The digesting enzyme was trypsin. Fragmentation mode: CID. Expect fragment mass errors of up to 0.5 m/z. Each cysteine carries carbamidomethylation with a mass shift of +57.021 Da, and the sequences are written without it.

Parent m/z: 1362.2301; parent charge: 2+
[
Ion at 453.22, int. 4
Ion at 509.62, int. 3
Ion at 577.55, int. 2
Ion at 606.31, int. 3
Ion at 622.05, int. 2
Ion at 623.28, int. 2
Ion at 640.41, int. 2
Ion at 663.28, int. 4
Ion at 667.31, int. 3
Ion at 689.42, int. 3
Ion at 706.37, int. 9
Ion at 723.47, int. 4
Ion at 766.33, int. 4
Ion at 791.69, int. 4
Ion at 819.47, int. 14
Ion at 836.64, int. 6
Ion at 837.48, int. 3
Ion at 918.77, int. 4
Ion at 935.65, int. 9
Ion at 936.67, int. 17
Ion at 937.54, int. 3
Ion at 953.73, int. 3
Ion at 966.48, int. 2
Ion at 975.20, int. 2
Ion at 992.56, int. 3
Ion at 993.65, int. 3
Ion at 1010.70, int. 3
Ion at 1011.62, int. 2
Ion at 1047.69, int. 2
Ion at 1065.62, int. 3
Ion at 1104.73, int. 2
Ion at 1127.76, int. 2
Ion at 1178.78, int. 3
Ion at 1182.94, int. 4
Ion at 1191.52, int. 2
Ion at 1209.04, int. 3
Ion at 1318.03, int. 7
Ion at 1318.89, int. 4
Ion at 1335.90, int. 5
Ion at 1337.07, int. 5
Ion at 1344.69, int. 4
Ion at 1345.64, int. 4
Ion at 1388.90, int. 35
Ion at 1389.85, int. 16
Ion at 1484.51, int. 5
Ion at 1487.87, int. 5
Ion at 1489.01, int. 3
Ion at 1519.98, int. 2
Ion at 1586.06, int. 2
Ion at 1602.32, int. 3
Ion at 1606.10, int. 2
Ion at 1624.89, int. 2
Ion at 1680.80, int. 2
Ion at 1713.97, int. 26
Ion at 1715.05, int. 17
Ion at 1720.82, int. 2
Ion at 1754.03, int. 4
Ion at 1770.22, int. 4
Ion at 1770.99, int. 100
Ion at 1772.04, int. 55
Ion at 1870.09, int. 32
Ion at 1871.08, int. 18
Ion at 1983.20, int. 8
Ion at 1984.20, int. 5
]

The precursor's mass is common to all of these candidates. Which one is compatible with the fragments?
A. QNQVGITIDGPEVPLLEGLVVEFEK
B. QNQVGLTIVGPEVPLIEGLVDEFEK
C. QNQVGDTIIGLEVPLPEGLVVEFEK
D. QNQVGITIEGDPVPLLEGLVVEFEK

The peptide is QNQVGLTIVGPEVPLIEGLVDEFEK (B). Looking at matched b and y ions, we get 5 for A, 17 for B, 1 for C and 5 for D.

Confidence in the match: very high
Explained peaks: 1770.99 (y16); 1772.04 (y16 isotope); 1388.90 (y12); 1870.09 (y17); 1713.97 (y15); 1871.08 (y17 isotope); 1715.05 (y15 isotope); 936.67 (y8 or b9-NH3); 1389.85 (y12 isotope); 935.65 (b9-H2O); 1983.20 (y18); 836.64 (b8-H2O); 1335.90 (b13); 1984.20 (y18 isotope); 1337.07 (b13 isotope); 1487.87 (y13); 1770.22 (b17-H2O); 453.22 (b4-NH3); 1754.03 (y16-NH3); 766.33 (y6); 723.47 (b7-H2O); 1065.62 (y9); 953.73 (b9); 667.31 (y5); 1178.78 (y10); 1489.01 (y13 isotope); 1010.70 (b10); 640.41 (b6); 1047.69 (y9-H2O); 1127.76 (y21++)